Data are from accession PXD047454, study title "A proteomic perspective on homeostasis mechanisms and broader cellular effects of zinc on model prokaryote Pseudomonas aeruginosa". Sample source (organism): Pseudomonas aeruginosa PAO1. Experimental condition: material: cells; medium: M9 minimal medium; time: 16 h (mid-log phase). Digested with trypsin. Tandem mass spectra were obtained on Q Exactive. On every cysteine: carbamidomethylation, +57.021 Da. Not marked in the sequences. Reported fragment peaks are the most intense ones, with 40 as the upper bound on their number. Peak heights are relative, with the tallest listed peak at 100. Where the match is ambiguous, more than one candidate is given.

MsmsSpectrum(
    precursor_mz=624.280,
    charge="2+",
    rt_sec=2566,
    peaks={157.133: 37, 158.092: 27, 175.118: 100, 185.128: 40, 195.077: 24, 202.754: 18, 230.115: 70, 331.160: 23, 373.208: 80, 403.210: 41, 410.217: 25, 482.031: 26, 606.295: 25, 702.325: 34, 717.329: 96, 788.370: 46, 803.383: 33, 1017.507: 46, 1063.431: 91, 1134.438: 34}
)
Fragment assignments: 157.133: a2; 158.092: y1-NH3; 175.118: y1; 185.128: b2; 403.210: y3; 717.329: y6; 788.370: y7; 1063.431: y9
Top hit: LADCAGQEPMR
Confidence in the match: firm, 99%
Modifications: only the fixed ones
Matched intensity: 52%
Cleavages seen: 5 of 10
Species: Pseudomonas aeruginosa
Measured neutral mass: 1246.545 Da
Likely co-fragmented peptide: TQTLTAEEPEK (2+, m/z 623.81): 230.115: b2; 331.160: b3; 373.208: y3; 702.325: y6; 1017.507: y9